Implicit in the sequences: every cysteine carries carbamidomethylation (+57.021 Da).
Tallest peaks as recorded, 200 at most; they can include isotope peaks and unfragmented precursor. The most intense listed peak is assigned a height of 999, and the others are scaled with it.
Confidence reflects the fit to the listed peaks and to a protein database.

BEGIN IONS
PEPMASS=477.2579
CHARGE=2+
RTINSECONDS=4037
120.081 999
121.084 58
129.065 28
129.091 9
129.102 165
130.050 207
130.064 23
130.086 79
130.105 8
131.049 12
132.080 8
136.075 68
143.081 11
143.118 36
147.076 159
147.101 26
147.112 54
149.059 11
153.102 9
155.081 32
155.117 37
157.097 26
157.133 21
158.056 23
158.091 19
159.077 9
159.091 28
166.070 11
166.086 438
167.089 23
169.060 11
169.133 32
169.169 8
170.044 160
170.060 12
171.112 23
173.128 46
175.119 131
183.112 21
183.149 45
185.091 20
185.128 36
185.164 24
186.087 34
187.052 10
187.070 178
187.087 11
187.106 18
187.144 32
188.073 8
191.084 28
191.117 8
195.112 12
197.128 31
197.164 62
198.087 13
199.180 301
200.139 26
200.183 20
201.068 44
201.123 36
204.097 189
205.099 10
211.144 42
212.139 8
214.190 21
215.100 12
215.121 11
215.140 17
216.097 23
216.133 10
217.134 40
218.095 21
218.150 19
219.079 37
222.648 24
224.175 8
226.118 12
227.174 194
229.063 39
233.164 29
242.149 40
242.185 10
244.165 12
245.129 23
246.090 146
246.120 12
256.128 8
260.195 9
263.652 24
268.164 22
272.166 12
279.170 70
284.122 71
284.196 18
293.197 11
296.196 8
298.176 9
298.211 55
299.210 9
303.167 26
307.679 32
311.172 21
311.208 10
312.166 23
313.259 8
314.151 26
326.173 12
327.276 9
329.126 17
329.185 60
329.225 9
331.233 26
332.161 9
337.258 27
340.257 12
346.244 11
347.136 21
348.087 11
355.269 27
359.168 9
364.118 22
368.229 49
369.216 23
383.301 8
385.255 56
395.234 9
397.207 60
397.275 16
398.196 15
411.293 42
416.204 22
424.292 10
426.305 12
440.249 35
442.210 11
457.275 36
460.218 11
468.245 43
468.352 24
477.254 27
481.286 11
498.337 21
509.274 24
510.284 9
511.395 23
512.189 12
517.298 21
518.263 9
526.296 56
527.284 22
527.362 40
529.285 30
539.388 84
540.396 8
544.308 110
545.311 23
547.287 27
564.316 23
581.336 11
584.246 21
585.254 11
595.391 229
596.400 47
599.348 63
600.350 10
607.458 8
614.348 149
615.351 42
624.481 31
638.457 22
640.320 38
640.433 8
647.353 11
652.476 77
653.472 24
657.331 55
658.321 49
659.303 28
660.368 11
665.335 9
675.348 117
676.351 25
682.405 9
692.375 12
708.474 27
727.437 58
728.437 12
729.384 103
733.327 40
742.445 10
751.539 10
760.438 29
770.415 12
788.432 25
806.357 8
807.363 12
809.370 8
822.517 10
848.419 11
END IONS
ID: KSLQSMLF (98%)
Theoretical neutral mass: 952.5052 Da | Error: -4.1 ppm | Intensity explained: 28% | Protein match: Synaptonemal complex protein 3 (Sycp3, P70281) | Organism: Mus musculus | Residues the ladder does not order: K1-S2, L3-Q4
Matched peaks:
mz,ion
166.09,y(1) +F
279.17,y(2) +L
216.13,b(2) +KS
457.28,b(4) +LQ
544.31,b(5) +S
675.35,b(6) +M
788.43,b(7) +L
311.21,b(3)-H2O
440.25,b(4)-NH3
526.30,b(5)-H2O
527.28,b(5)-NH3
263.65,b(5)-H2O²⁺
657.33,b(6)-H2O
658.32,b(6)-NH3
770.42,b(7)-H2O
647.35,a(6)
760.44,a(7)
314.15,internal-SML-H2O
329.13,internal-QSM-H2O
332.16,internal-SML
347.14,internal-QSM
460.22,internal-LQSM
120.08,immonium F
121.08,immonium F isotope
167.09,y(1) isotope
545.31,b(5) isotope
676.35,b(6) isotope
Probable second peptide in the scan: KLLLAIVGQ/2 at m/z 477.82, with y(1) 147.08, y(2) 204.10, b(2) 242.19, y(3) 303.17, b(3) 355.27, b(4) 468.35, b(5) 539.39, b(6) 652.48, b(7) 751.54

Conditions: Origin (species): Mus musculus. Sample details: material: male germ cells; fraction: fraction 5. The protease here was trypsin. Note that the data were acquired on Q Exactive HF with HCD fragmentation.